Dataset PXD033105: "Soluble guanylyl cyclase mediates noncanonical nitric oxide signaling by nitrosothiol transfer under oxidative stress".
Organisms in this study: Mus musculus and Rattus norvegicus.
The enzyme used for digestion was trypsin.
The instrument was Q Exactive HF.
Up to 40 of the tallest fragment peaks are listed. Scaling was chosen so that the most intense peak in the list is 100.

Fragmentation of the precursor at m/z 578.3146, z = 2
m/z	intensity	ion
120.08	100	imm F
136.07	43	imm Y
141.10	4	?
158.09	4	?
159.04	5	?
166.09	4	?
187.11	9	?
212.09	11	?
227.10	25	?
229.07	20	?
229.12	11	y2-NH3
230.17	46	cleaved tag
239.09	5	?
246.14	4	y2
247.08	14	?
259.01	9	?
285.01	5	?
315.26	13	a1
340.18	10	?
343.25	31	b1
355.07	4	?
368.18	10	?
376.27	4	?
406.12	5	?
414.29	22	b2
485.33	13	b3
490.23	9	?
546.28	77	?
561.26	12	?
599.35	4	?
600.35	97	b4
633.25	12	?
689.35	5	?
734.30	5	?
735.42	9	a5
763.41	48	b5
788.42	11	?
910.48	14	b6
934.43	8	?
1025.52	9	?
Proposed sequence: [TMT6plex]-LAADYFNL, 99%
Modifications: a TMT 6/10/11-plex tag on the N-terminus
Theoretical neutral mass: 1154.6175 Da
Precursor mass error: -2.4 ppm
Matched intensity: 60%